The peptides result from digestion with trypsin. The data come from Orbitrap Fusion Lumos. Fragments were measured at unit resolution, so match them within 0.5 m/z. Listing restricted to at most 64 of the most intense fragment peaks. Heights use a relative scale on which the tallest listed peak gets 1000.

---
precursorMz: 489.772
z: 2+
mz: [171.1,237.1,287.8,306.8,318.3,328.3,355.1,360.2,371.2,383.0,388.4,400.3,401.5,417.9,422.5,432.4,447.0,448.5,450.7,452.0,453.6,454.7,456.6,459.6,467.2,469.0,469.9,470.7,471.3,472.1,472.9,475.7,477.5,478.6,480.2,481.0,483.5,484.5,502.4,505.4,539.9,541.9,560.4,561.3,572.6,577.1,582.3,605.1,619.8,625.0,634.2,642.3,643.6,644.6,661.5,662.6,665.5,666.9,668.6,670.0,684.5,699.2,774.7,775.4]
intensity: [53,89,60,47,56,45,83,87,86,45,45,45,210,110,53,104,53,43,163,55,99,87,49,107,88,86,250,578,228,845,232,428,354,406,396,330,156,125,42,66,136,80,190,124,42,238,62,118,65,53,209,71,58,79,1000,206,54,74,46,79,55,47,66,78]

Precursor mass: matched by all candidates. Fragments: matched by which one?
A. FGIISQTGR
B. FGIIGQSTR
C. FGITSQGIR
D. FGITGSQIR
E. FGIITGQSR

Answer: C

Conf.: 0.98
Peak assignments: 237.1 y4^2 | 318.3 b3 | 560.4 y5 | 634.2 b6 | 661.5 y6 | 662.6 y6+i